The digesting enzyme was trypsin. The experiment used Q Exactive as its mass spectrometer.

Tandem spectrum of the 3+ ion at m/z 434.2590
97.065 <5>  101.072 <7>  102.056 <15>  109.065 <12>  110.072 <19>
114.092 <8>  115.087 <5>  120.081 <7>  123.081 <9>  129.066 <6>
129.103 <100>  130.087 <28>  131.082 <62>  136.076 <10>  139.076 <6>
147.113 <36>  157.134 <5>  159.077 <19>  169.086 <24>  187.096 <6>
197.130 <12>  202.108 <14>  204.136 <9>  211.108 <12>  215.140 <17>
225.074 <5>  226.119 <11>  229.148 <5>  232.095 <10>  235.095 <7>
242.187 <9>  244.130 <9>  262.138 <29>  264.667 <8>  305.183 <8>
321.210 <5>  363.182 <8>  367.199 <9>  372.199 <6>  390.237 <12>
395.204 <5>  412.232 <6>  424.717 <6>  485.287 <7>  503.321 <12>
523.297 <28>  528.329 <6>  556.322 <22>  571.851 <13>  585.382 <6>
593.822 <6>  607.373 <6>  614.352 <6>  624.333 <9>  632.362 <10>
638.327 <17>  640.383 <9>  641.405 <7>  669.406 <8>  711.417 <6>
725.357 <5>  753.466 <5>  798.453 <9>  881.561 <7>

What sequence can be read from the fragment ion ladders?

Precursor (3+) at m/z 434.2590: neutral mass 1299.755 Da.

y fragments, read from the C-terminus, starting with one water and one proton (19.018):
y1 147.113: +128.095 = K
y2 262.138: +115.025 = D
y3 390.237: +128.099 = K
y4 503.321: +113.084 = L/I
y5 632.362: +129.041 = E
Step from the last y ion to MH+: 668.40 = an unresolved gap

b ions: N-terminus first, starting mass one proton (1.007):
b2 159.077: +158.070 = a gap that fits A + S, or G + T (order open)
b4 372.199: +213.122 = a gap that fits G + R, or N + V (order open)
b5 485.287: +113.088 = L/I
b6 556.322: +71.035 = A
b7 669.406: +113.084 = L/I
b8 798.453: +129.047 = E

Putting the steps together: <gap 158.070><gap 213.122>LALELKDK. This is not a full sequence. Read L as L or I.

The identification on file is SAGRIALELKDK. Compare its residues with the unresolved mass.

The gap of 158.070 is SA, calculated 158.069.
The gap of 213.122 is GR, calculated 213.123.
Whole peptide: calculated 1299.751 Da, measured 1299.755.

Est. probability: 99%
What each peak is:
102.056: Imm-E
129.103: y1-H2O
130.087: y1-NH3
131.082: a2
147.113: y1
159.077: b2
244.130: y2-H2O
262.138: y2
372.199: b4
390.237: y3
485.287: b5
503.321: y4
528.329: a6
556.322: b6
571.851: y10++
607.373: y11++
614.352: y5-H2O
632.362: y5
669.406: b7
798.453: b8